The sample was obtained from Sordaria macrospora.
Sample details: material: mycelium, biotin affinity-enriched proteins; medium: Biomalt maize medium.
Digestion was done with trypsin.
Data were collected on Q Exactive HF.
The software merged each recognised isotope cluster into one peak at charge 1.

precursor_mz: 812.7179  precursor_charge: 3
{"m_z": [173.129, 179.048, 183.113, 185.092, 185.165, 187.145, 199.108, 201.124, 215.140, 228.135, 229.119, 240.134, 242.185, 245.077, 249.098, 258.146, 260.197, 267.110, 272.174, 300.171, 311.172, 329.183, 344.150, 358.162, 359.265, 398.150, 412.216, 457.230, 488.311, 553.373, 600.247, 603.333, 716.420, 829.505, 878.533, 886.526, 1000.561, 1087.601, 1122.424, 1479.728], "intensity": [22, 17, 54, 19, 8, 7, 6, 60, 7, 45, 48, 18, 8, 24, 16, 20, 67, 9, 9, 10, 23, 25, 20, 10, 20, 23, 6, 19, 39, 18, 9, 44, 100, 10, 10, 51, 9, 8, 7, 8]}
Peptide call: AGVTTMEHMFEDSNGLLDEVLK
Confidence in the match: firm
PTMs: none; Formula: C104H166N26O37S2; Mass error: -1.2 ppm; Intensity explained: 83%; Bonds covered: 11 of 21; Protein: Amidohydrolase-related domain-containing protein (SMACR_05765, A0A8S8ZPP5); Precursor neutral mass: 2435.132 Da; Order not shown by the fragments: A1-V3, T5-D12, L21-K22
Identified fragments: {"173.129": "int VT-28", "183.113": "int VT-18", "201.124": "int VT", "228.135": "b3", "229.119": "int LD", "240.134": "int GVT-18", "242.185": "y2-18", "245.077": "int ED", "249.098": "int EH-18", "258.146": "int GVT", "260.197": "y2", "267.110": "int EH", "311.172": "b4-18", "329.183": "b4", "358.162": "int LDE", "359.265": "y3", "398.150": "int MEH", "412.216": "b5-18", "457.230": "int LDEV", "488.311": "y4", "603.333": "y5", "716.420": "y6", "829.505": "y7", "886.526": "y8", "1000.561": "y9", "1087.601": "y10"}